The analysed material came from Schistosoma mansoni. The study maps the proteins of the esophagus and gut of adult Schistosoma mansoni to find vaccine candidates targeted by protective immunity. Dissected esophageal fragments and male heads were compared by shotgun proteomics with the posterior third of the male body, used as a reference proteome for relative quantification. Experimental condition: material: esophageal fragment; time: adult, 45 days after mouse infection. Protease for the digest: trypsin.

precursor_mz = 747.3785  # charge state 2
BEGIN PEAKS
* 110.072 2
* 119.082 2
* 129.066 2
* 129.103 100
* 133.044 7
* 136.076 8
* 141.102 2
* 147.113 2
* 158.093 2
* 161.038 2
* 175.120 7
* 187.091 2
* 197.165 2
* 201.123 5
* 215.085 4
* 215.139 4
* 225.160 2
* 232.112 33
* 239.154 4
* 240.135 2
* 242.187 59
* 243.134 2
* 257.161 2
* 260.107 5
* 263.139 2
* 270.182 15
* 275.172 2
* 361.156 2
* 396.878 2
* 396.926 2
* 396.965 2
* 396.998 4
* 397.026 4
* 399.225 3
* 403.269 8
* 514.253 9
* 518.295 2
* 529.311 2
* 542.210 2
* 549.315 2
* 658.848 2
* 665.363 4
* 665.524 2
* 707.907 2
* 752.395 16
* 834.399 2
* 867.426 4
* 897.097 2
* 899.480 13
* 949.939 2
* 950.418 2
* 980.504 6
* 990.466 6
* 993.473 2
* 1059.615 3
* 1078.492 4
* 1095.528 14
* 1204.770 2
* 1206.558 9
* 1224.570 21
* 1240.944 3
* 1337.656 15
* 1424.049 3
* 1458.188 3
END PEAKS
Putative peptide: (+57.02)-VLEDIDSFDKQK (0.85)
PTMs: carbamidomethylation on the N-terminus
Monoisotopic mass: 1492.7409 Da
Cleavages seen: 11 of 11
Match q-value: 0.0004
Peak annotations: 147.113 [y1 +K], 275.172 [y2 +Q], 403.269 [y3 +K], 518.295 [y4 +D], 665.363 [y5 +F], 752.395 [y6 +S], 867.426 [y7 +D], 980.504 [y8 +I], 1095.528 [y9 +D], 1224.570 [y10 +E], 1337.656 [y11 +L], 270.182 [b2 +(+57.02)-VL], 399.225 [b3 +E], 514.253 [b4 +D], 257.161 [y2-H2O], 1078.492 [y9-NH3], 1206.558 [y10-H2O], 129.103 [a1], 242.187 [a2], 215.139 [internal-LE-CO], 243.134 [internal-LE]